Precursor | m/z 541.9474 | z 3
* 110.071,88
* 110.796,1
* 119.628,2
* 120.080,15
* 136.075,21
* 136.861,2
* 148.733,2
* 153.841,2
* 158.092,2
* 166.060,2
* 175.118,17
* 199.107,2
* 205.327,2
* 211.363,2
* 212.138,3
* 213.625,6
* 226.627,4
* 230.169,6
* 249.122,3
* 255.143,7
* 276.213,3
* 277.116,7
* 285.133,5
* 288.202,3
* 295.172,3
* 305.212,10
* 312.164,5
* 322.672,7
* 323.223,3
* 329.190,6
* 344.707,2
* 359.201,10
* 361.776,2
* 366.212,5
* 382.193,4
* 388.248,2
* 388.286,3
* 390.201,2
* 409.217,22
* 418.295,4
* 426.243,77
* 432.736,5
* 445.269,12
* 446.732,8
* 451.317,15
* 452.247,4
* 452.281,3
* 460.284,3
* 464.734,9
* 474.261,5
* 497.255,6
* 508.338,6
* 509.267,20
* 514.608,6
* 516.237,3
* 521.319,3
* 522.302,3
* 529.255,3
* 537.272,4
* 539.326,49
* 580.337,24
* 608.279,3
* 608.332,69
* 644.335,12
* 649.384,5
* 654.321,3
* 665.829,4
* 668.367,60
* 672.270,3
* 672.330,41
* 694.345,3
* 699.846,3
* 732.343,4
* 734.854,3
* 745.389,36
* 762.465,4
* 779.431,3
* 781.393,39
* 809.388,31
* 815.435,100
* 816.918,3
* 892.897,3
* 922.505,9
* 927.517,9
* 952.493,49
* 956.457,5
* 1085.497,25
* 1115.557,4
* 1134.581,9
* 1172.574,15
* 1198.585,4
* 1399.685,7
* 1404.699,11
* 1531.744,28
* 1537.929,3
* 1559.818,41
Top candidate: (tmtpro)-M(ox)GYHFELPGPR 99%
Modifications: a TMTpro tag on the N-terminus and oxidation on M1
Formula: C68[13C]7H111N17[15N]2O19S
Monoisotopic mass: 1622.8200 Da
Error: +0.2 ppm
Bond coverage: 9 of 10
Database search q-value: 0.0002
Precursor neutral mass: 1622.820 Da
Residues the ladder does not order: G9-P10
What each peak is: 175.12 is y1 | 329.19 is y3 | 426.24 is y4 | 213.63 is y4²⁺ | 539.33 is y5 | 668.37 is y6 | 815.44 is y7 | 952.49 is y8 | 1115.56 is y9 | 1172.57 is y10 | 452.25 is b1 | 509.27 is b2 | 672.33 is b3 | 809.39 is b4 | 956.46 is b5 | 1085.50 is b6 | 1198.59 is b7 | 158.09 is y1-NH3 | 255.14 is y2-NH3 | 312.16 is y3-NH3 | 409.22 is y4-NH3 | 522.30 is y5-NH3 | 445.27 is b2-CH4SO | 608.33 is b3-CH4SO | 654.32 is b3-H2O | 745.39 is b4-CH4SO | 1134.58 is b7-CH4SO | 644.34 is a3 | 781.39 is a4 | 249.12 is internal FE-CO | 277.12 is internal FE | 285.13 is internal HF | 390.20 is internal FEL | 110.07 is imm. H | 120.08 is imm. F | 136.08 is imm. Y | 305.21 is tag ion

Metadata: The material is from Mus musculus. Sample conditions: strain: C57BL/6J; genotype: wild type; mixed in run: ages 6, 15, 24 and 30 months. Proteolysis: trypsin. Analysis was carried out on Orbitrap Fusion Lumos.